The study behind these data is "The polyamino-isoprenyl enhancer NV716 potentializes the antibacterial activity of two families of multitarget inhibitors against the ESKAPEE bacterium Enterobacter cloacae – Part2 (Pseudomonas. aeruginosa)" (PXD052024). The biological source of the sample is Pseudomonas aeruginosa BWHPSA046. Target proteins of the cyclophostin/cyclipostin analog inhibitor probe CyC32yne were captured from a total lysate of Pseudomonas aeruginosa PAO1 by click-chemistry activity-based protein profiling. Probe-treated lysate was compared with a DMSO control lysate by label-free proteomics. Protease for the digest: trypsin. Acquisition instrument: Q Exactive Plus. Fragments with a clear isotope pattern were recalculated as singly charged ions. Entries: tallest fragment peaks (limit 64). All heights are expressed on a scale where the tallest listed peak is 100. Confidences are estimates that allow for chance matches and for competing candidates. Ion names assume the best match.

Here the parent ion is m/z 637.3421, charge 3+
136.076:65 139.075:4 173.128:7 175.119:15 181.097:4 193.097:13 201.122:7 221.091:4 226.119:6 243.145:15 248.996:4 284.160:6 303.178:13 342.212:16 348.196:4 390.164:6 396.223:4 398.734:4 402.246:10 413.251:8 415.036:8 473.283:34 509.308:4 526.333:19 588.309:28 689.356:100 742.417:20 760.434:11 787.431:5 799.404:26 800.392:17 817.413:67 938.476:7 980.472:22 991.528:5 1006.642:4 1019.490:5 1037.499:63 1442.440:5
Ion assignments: y1 +R = 175.119; y2 +Q = 303.178; y3 +V = 402.246; y4 +A = 473.283; y5 +D = 588.309; y6 +T = 689.356; y7 +Q = 817.413; y8 +Y = 980.472; y9 +G = 1037.499; b2 +AK(+43.01) = 243.145; b3 +V = 342.212; b4 +A = 413.251; b5 +L = 526.333; b7 +FS = 760.434; y7-H2O = 799.404; y7-NH3 = 800.392; y9-H2O = 1019.490; b2-NH3 = 226.119; b4-NH3 = 396.223; b5-NH3 = 509.308; b7-H2O = 742.417; internal SL-CO = 173.128; internal GY-CO = 193.097; internal SL = 201.122; internal GY = 221.091; Y immonium = 136.076
Rank 1: AK(+43.01)VALFSLGYQTDAVQR
Certainty: 70%
Could also be: (+43.01)-AKVALFSLGYQTDAVQR 15%
These differ only in where the modification sits.
Neutral mass: 1909.004 Da